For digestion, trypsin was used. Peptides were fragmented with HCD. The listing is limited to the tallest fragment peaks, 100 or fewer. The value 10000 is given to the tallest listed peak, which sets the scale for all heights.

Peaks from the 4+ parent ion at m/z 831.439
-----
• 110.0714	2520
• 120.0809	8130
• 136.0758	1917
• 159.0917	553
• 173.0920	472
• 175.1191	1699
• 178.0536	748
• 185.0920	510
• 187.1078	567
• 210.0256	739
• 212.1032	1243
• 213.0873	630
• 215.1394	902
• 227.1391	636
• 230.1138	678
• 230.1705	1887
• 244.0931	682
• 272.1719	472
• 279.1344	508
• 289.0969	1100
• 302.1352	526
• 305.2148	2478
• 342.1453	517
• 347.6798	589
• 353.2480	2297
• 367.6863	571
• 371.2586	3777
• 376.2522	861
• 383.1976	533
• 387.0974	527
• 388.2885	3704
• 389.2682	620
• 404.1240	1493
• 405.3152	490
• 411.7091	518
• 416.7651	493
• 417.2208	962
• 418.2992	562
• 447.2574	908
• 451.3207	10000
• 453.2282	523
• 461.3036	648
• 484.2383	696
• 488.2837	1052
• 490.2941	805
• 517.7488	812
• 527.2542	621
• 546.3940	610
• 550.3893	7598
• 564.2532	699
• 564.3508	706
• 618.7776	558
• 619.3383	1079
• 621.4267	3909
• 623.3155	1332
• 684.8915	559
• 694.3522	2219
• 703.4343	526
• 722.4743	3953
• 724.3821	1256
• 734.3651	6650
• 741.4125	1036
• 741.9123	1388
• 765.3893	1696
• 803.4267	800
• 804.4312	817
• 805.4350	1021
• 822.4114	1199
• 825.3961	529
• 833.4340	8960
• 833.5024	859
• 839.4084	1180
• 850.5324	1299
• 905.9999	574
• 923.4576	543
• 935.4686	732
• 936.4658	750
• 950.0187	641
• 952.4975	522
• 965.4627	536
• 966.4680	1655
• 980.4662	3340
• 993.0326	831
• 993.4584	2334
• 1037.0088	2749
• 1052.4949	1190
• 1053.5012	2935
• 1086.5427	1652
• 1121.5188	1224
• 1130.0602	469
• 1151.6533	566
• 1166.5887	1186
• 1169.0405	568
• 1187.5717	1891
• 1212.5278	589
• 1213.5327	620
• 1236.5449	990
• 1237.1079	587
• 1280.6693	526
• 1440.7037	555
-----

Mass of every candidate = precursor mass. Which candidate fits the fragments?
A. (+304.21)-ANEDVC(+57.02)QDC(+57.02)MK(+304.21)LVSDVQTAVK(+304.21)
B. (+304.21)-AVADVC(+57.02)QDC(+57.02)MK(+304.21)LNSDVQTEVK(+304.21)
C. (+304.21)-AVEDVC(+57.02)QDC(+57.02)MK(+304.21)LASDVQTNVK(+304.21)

A - (+304.21)-ANEDVC(+57.02)QDC(+57.02)MK(+304.21)LVSDVQTAVK(+304.21).

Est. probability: 0.99
What each peak is: 173.09 is TA internal; 187.11 is VS internal; 212.10 is QT-H2O internal; 230.11 is QT internal; 244.09 is NE internal; 289.10 is C(+57.02)Q internal; 302.14 is VSD internal; 305.21 is intact tag; 376.25 is b1+; 404.12 is C(+57.02)QD internal; 416.77 is y5-H2O++; 451.32 is y1+; 490.29 is b2+; 546.39 is K(+304.21)L internal; 550.39 is y2+; 564.35 is MK(+304.21) internal; 619.34 is b3+; 621.43 is y3+; 722.47 is y4+; 724.38 is C(+57.02)MK(+304.21) internal; 734.37 is b4+; 805.44 is a5+; 833.43 is b5+; 833.50 is y5-NH3+; 839.41 is DC(+57.02)MK(+304.21) internal; 850.53 is y5+; 980.47 is b11++; 993.46 is b6+; 1037.01 is b12++; 1086.54 is b13++; 1121.52 is b7+; 1130.06 is b14++; 1151.65 is y8+; 1187.57 is b15++; 1236.54 is b8+; 1237.11 is b16++